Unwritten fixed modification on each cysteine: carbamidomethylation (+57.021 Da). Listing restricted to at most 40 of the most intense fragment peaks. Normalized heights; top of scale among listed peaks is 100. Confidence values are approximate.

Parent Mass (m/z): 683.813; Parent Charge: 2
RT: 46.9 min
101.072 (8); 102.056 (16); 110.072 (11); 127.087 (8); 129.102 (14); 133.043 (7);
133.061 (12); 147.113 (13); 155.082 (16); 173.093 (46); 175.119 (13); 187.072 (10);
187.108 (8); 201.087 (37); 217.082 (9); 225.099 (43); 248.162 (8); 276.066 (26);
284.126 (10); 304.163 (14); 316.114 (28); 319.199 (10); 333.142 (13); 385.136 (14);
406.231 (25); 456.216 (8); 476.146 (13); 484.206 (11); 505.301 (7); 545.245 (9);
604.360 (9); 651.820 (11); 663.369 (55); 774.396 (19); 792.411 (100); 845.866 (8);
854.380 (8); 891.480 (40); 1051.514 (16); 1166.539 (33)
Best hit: AEDCVEGTVSATK
How sure: 99%
Mods: only the fixed ones | Calculated monoisotopic mass: 1365.6082 Da | Intensity explained: 69% | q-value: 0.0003 | Protein match: Regulatory factor X associated protein (RFXAP, A0A8V0XXZ5) | Precursor neutral mass: 1365.611 Da
Matched peaks: 792.411 = y8, 663.369 = y7, 173.093 = a2, 891.480 = y9, 201.087 = b2, 1166.539 = y11, 316.114 = b3, 276.066 = internal DC, 406.231 = y4, 774.396 = y8-H2O, 1051.514 = y10, 102.056 = immonium E, 129.102 = y1-H2O, 476.146 = b4, 147.113 = y1, 187.072 = internal EG, 319.199 = y3, 248.162 = y2, 187.108 = internal VS, 505.301 = y5, 133.043 = immonium C(cam)

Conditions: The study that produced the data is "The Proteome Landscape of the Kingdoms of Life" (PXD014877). Sample conditions: organism: Gallus gallus; fraction: high-pH fraction 7. The protein sample was treated with trypsin for digestion. Recorded with HCD fragmentation (instrument: Q Exactive).